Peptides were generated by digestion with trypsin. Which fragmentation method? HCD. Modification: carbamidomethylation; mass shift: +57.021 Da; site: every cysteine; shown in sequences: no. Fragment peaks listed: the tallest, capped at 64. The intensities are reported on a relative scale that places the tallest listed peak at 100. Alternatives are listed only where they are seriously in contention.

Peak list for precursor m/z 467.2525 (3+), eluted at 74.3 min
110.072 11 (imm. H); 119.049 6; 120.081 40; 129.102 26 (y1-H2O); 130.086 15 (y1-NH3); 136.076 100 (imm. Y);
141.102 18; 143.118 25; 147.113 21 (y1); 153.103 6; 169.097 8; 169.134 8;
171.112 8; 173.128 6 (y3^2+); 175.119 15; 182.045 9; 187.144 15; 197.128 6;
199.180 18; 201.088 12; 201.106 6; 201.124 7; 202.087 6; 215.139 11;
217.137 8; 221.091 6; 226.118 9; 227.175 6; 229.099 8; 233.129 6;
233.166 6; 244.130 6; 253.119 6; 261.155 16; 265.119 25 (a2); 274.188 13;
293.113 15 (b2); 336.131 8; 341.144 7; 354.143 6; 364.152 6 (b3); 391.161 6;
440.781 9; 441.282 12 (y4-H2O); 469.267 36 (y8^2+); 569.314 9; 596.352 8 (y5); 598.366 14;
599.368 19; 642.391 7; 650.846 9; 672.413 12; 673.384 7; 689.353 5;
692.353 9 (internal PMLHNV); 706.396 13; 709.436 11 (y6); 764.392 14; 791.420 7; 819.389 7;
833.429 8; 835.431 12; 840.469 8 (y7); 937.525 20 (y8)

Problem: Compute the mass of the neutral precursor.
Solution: (m/z − 1.00728) × 3 = 1398.736 Da.

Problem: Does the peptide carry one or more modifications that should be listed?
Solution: Negative.

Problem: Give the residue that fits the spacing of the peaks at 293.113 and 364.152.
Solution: The match is alanine (A): gap 71.039, residue mass 71.037.

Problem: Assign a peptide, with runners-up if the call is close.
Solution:
  YEAVPMLHNVVK: near certain

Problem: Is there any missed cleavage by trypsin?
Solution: No missed sites.